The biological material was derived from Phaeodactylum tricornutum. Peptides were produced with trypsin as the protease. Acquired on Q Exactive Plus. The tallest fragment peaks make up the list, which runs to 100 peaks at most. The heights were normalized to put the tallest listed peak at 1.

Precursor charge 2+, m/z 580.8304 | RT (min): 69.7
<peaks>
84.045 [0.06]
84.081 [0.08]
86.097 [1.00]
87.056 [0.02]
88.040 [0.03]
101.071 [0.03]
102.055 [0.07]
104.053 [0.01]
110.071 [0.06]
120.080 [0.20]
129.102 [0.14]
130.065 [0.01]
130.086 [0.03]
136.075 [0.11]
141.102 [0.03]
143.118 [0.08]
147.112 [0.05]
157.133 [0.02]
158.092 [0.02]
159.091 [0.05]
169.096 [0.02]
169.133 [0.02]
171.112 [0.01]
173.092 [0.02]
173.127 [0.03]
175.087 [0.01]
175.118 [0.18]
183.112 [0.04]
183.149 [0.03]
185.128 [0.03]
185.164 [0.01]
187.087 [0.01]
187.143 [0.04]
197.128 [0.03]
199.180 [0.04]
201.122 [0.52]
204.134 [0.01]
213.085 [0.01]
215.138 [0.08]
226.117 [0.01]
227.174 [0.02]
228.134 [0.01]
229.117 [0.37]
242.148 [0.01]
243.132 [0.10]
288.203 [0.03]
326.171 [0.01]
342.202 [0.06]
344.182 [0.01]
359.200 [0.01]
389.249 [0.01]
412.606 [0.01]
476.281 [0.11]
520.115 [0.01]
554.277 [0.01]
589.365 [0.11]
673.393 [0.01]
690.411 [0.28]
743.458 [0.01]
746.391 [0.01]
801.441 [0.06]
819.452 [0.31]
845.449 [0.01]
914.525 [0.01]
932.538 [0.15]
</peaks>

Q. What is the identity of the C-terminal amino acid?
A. R = arginine.

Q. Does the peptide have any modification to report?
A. Negative.

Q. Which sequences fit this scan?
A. DLLETISTLR [0.99]

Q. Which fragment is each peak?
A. 175.12 = y1 | 288.20 = y2 | 389.25 = y3 | 476.28 = y4 | 589.37 = y5 | 690.41 = y6 | 819.45 = y7 | 932.54 = y8 | 229.12 = b2 | 342.20 = b3 | 158.09 = y1-NH3 | 801.44 = y7-H2O | 914.53 = y8-H2O | 554.28 = b5-H2O | 88.04 = a1 | 201.12 = a2 | 187.14 = internal TI-CO | 197.13 = internal TI-H2O | 199.18 = internal LL-CO | 215.14 = internal TI | 227.17 = internal LL | 243.13 = internal LE | 326.17 = internal LET-H2O | 344.18 = internal LET | 84.05 = immonium E-H2O | 86.10 = immonium L/I | 102.06 = immonium E

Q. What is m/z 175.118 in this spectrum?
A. The ion y1 accounts for m/z 175.118: the last residue (R), charge 1+.

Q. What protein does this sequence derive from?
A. Kinesin motor domain-containing protein (PTTT1_LOCUS8974, A0A8J9X236), residues 165 to 174.

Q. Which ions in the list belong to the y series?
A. y1, y2, y3, y4, y5, y6, y7 and y8.